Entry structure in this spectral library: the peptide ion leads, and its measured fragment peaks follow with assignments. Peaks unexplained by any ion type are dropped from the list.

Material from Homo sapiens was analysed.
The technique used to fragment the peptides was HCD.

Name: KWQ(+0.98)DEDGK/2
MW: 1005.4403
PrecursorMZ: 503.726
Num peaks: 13
101.108 7 a1
129.103 100 y1-H2O
130.087 27 y1-NH3
147.113 34 y1
159.092 16 immonium W
186.124 6 y2-H2O
204.135 44 y2
319.162 5 y3
448.205 7 y4
495.215 7 p-NH3++
563.229 16 y5
803.324 5 b6
878.351 31 y7
Assignment confidence: almost certain

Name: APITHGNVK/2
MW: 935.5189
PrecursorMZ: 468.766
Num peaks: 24
110.072 75 immonium H
129.103 75 y1-H2O
130.087 40 y1-NH3
141.103 73 a2
147.113 49 y1
169.097 78 b2
183.150 72 int(PI-CO)
195.088 9 int(HG)
211.145 27 int(PI)
221.104 9 int(TH-H2O)
239.114 18 int(TH)
246.181 9 y2
282.182 10 b3
328.180 12 y6++
360.225 9 y3
408.197 10 int(HGNV)
410.180 10 int(THGN)
417.246 38 y4
424.244 10 y8-H2O++
433.249 100 y8++
554.305 37 y5
655.353 99 y6
768.438 46 y7
865.483 11 y8
Assignment confidence: almost certain

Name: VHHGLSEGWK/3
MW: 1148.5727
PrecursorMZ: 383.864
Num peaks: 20
102.055 22 immonium E
110.072 95 immonium H
129.102 95 y1-H2O
130.086 63 y1-NH3
147.113 81 y1
159.092 100 immonium W
195.087 23 int(HG)
216.112 25 b4++
237.134 28 b2
275.125 42 int(HH)
333.192 18 y2
374.194 16 b3
390.213 62 y3
431.215 27 b4
457.229 29 y8++
501.245 21 y4-H2O
519.256 26 y4
525.758 28 y9++
606.288 76 y5
776.392 28 y7
Assignment confidence: almost certain